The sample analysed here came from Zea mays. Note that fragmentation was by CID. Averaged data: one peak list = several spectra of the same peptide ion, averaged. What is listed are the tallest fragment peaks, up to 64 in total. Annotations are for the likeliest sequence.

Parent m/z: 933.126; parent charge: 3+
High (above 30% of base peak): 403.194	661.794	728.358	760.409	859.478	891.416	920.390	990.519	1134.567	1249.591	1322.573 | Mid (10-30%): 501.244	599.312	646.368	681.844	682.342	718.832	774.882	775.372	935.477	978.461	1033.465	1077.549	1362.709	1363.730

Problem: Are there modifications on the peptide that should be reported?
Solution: No, none to report.

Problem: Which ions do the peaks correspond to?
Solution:
* 646.37 = y6
* 760.41 = y7
* 859.48 = y8
* 990.52 = y9
* 1077.55 = y10
* 1134.57 = y11
* 1249.59 = y12
* 681.84 = y13 2+
* 403.19 = b4
* 599.31 = b6
* 728.36 = b7
* 891.42 = b8
* 978.46 = b9
* 1322.57 = b12
* 682.34 = y13 2+ 13C

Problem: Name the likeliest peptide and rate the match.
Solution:
1. MVATPVEYSTNEIIDGSMVNTVEGLK [very high, 99%]